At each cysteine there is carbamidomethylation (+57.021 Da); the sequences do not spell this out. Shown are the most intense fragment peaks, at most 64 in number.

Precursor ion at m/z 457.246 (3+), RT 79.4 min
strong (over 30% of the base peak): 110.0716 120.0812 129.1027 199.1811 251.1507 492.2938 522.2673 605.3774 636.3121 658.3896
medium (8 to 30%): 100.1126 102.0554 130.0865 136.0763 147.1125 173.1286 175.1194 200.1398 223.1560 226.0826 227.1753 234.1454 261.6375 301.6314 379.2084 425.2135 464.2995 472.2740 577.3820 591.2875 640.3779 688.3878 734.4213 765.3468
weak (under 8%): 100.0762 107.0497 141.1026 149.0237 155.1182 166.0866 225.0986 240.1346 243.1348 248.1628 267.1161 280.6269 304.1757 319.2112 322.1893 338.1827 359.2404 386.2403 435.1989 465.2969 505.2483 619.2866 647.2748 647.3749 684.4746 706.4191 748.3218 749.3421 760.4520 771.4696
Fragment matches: 175.1194 (y1 +R), 338.1827 (y2 +Y), 425.2135 (y3 +S), 522.2673 (y4 +P), 261.6375 (y4(2+)), 636.3121 (y5 +N), 765.3468 (y6 +E), 251.1507 (b2 +HL), 322.1893 (b3 +A), 379.2084 (b4 +G), 492.2938 (b5 +L), 605.3774 (b6 +I), 734.4213 (b7 +E), 619.2866 (y5-17), 748.3218 (y6-17), 304.1757 (b3-18), 223.1560 (a2), 464.2995 (a5), 577.3820 (a6), 199.1811 (int(LI-28)), 227.1753 (int(LI)), 243.1348 (int(IE)), 102.0554 (Imm-E), 110.0716 (Imm-H), 136.0763 (Imm-Y)
Peptide: HLAGLIENPSYR - very high
PTMs: none
Molecular formula: C61H96N18O18
Calculated mass: 1368.7150 Da
Share of listed intensity explained: 58%
Cleavages seen: 10 of 11
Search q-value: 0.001
Protein match: 4-hydroxy-tetrahydrodipicolinate synthase (dapA, O25657)
Specificity: one end was not made by the enzyme
Residues the ladder does not order: H1-L2

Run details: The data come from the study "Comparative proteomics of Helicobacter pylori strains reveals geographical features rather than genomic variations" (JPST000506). Sample conditions: organism: Helicobacter pylori. Proteins were subjected to digestion with trypsin.